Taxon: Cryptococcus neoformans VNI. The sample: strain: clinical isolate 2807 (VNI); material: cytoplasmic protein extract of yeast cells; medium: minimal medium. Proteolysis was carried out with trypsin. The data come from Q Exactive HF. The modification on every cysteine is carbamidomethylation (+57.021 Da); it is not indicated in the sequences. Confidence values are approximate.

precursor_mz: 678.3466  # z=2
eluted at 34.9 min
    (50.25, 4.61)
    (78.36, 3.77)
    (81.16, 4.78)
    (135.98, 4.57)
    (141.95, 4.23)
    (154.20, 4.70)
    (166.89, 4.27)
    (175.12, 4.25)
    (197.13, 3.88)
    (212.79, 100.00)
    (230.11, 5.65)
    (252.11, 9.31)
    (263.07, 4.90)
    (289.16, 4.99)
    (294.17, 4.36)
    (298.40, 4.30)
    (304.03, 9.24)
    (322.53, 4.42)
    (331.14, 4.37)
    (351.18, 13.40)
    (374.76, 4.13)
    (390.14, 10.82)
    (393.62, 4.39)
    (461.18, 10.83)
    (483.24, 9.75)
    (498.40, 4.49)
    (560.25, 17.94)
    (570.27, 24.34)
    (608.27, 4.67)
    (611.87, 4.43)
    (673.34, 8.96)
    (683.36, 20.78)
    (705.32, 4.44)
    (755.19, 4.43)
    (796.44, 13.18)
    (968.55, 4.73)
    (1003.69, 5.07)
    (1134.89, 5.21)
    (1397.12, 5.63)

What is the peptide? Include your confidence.
TGACAVILSGHNR
ID confidence: 99%
Also possible: none

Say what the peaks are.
{"175.12": "y1", "230.11": "b3", "289.16": "y2", "331.14": "int. CAV", "390.14": "b4", "461.18": "b5", "483.24": "y4", "560.25": "b6", "570.27": "y5", "673.34": "b7", "683.36": "y6", "796.44": "y7"}